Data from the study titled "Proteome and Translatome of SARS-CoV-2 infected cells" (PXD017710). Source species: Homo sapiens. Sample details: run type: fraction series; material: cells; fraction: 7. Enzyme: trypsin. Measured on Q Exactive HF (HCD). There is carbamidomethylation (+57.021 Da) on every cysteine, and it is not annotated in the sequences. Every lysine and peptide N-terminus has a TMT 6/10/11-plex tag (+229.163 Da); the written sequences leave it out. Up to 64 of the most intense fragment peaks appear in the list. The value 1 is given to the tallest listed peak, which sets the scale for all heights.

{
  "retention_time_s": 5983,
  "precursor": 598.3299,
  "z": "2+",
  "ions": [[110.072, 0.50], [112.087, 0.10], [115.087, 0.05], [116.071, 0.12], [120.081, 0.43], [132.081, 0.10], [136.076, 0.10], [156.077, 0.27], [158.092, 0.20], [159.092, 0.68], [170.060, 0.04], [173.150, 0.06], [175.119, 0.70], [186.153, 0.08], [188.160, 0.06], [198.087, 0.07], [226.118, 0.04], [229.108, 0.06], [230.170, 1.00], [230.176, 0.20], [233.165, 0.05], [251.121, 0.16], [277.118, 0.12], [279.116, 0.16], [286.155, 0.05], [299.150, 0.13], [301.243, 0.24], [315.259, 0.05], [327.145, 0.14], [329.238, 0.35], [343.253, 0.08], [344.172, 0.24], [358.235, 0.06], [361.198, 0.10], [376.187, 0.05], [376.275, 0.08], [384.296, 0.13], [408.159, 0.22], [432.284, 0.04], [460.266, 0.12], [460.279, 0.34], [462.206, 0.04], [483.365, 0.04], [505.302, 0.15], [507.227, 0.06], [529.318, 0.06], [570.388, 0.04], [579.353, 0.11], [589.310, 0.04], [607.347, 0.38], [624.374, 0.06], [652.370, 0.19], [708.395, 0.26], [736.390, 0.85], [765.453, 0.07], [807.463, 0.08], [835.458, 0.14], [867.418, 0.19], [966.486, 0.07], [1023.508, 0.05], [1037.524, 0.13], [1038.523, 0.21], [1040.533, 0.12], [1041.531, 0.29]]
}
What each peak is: 112.087 imm(R-NH3); 120.081 imm(F); 158.092 y1-NH3; 159.092 imm(W); 175.119 y1; 230.170 cleaved tag; 251.121 internal MF-CO; 277.118 internal FE; 279.116 internal MF; 286.155 y4-H2O^2; 301.243 a1; 329.238 b1; 344.172 y2-NH3; 361.198 y2; 376.187 internal FEV; 408.159 internal MFE; 432.284 a2; 460.266 y3; 460.279 b2; 507.227 internal MFEV; 579.353 a3; 589.310 y4; 607.347 b3; 708.395 a4; 736.390 b4; 807.463 a5; 835.458 b5; 867.418 y6
Matches:
1. VMFEVWR | 99%
Modifications: only the fixed ones | Cleavages seen: 6 of 6 | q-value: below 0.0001 | Protein: Nuclear cap-binding protein subunit 1 (NCBP1, Q09161) | Position in protein: 589-595 | Taxon: Homo sapiens | Precursor neutral mass: 1194.645 Da | Stretches of unproven order: none